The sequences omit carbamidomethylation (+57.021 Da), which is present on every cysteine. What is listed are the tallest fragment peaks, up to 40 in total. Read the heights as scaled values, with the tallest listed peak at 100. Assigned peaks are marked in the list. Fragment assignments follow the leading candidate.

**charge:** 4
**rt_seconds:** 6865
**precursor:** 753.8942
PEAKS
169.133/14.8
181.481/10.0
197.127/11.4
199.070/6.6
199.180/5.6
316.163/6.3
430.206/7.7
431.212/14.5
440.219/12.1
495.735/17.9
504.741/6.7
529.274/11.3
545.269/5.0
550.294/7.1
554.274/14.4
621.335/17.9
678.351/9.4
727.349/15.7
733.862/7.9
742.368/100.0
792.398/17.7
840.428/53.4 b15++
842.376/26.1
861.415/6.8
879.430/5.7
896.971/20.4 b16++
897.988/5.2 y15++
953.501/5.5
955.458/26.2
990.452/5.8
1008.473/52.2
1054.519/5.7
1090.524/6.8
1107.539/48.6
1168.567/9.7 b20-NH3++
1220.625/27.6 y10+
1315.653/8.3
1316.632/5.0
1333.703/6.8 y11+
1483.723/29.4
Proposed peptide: FSQELLSNGELNHLPLKERM(ox)VEIGSR (0.45)
Precursor neutral mass: 3011.548 Da

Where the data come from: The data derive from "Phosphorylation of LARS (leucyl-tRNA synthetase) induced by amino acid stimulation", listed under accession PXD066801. The analysed material came from Homo sapiens. Sample details: strain: HEK293T; material: cells; genotype: overexpression of FLAG-tagged LARS; extract: anti-FLAG affinity purification, in-gel digest of LARS band. Protein digestion was performed with trypsin. Mass spectrometer used: Orbitrap Eclipse.